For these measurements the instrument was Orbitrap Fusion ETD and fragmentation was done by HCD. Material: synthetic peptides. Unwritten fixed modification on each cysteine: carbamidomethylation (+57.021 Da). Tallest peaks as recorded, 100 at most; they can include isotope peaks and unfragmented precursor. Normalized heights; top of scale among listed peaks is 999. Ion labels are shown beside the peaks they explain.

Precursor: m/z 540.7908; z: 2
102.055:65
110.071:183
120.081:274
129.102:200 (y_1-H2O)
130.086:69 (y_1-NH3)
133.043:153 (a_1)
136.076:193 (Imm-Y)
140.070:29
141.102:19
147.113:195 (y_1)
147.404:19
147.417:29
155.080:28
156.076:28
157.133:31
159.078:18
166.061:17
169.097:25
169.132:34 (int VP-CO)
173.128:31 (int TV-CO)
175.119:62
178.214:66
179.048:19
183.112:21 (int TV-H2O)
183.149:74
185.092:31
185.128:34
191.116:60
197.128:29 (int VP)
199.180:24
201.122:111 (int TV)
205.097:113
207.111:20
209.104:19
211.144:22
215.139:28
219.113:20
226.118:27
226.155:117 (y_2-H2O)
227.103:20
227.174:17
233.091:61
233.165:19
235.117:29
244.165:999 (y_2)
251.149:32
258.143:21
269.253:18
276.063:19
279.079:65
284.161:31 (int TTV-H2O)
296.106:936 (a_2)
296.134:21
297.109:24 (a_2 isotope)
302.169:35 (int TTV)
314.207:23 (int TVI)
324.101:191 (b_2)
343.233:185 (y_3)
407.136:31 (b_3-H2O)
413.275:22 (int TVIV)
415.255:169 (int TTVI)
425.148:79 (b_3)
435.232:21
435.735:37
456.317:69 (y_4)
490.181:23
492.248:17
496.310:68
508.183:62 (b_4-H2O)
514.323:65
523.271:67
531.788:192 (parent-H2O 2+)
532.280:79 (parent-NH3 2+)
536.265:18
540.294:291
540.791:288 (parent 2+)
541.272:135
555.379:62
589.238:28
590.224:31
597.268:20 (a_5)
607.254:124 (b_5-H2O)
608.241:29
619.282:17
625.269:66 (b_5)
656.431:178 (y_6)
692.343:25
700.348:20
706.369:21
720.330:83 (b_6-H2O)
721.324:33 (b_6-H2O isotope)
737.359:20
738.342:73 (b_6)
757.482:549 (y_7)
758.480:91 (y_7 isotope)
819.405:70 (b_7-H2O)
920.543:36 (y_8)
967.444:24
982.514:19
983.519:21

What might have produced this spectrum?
{"CYTTVIVPK": 0.99}

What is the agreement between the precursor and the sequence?
Theoretical m/z = 540.7915, thus error = -1.4 ppm.

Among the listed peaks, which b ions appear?
b2, b3, b5 and b6.